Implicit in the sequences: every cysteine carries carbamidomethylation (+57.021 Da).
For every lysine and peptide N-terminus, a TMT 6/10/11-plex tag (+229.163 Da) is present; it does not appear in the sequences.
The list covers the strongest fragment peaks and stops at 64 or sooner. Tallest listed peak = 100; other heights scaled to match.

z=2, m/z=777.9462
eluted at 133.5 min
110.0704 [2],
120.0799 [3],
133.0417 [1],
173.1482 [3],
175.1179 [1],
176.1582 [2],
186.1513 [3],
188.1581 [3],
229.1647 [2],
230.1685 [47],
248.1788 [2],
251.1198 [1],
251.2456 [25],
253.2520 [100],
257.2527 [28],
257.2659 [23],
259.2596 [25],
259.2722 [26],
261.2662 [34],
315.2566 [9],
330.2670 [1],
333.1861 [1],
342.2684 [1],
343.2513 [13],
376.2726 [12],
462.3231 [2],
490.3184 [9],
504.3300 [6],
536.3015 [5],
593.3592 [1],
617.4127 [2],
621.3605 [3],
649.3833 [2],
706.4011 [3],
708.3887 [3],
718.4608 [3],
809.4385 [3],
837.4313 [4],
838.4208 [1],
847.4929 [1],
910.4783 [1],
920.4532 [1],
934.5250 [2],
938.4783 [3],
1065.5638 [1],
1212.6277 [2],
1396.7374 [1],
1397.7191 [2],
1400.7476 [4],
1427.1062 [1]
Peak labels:
mz,ion
376.2726,y1+
504.3300,y2+
617.4127,y3+
718.4608,y4+
934.5250,y6+
1065.5638,y7+
343.2513,b1+
490.3184,b2+
621.3605,b3+
708.3887,b4+
837.4313,b5+
938.4783,b6+
315.2566,a1+
462.3231,a2+
593.3592,a3+
809.4385,a5+
910.4783,a6+
120.0799,immonium F
230.1685,whole tag
Plausible peptides:
#1 LFMSETLQK (confident)
Chemical formula: C65[13C]8H121N13[15N]2O19S; Calculated mass: 1553.8893 Da; Precursor error: -7.4 ppm

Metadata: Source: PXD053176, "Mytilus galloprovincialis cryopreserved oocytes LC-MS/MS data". Taxonomy: Mytilus galloprovincialis. Recorded for this sample: material: oocytes; multiplexed conditions: seawater control, DMSO 1.5 M, ethylene glycol 1.5 M, each cryoprotectant with flash freezing or monitored slow freezing; fraction: 7. The proteins had been digested by trypsin. Mass spectrometer used: LTQ Orbitrap Elite.